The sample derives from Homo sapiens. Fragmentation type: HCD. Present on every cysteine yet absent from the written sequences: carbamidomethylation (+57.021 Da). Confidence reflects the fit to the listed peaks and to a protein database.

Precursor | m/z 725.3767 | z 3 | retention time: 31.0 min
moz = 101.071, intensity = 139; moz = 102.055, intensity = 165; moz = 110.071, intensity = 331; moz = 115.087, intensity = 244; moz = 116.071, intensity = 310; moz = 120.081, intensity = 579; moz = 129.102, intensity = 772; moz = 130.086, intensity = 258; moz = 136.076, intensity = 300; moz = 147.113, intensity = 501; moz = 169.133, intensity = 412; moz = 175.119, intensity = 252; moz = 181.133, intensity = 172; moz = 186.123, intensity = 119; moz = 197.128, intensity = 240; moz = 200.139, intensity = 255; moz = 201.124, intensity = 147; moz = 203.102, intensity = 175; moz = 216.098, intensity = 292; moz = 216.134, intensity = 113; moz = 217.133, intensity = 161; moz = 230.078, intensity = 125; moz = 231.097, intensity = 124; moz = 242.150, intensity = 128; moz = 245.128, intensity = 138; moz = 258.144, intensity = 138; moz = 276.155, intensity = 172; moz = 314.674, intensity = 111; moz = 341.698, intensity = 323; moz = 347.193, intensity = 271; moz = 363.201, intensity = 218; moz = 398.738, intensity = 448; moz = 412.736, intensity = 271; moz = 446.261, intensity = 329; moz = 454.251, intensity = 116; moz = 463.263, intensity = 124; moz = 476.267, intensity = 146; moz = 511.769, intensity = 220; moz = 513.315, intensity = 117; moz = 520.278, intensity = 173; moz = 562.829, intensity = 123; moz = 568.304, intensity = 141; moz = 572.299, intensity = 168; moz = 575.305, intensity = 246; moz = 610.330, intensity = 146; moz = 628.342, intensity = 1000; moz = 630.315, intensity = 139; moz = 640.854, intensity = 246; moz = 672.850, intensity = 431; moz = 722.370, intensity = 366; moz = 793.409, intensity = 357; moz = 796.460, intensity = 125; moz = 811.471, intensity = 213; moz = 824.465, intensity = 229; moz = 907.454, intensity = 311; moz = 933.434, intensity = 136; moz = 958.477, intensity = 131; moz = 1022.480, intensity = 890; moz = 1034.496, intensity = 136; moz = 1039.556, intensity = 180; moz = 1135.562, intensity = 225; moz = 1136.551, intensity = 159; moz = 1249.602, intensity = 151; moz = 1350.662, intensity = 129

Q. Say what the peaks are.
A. y1+ +K (147.11) | y2+ +E (276.16) | y3+ +A (347.19) | y4+ +V (446.26) | y5+ +E (575.31) | y6+ +F (722.37) | y7+ +A (793.41) | y8+ +N (907.45) | y9+ +N[+0.9840] (1022.48) | y10+ +L (1135.56) | y11+ +N (1249.60) | y12+ +T (1350.66) | b4+ (513.32) | b5+ +D (628.34) | b5++ (314.67) | b6++ +P (363.20) | b7+ +V (824.47) | b7++ (412.74) | b8++ +T (463.26) | b9+ +N (1039.56) | b9++ (520.28) | y1-H2O+ (129.10) | y1-NH3+ (130.09) | y2-H2O+ (258.14) | b5-H2O+ (610.33) | b8-H2O++ (454.25) | b9-NH3++ (511.77) | b10-NH3++ (568.30) | internal-PV-CO (169.13) | internal-PV (197.13) | internal-VT (201.12) | internal-TN (216.10) | internal-N[+0.9840]N (230.08) | imm(E) (102.06) | imm(F) (120.08)

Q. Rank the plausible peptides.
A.
1. LRKDDPVTNLN[+0.9840]NAFEVAEK	90%
2. LRKDDPVTNLNN[+0.9840]AFEVAEK	10%

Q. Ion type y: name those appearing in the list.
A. y1, y2, y3, y4, y5, y6, y7, y8, y9, y10, y11 and y12.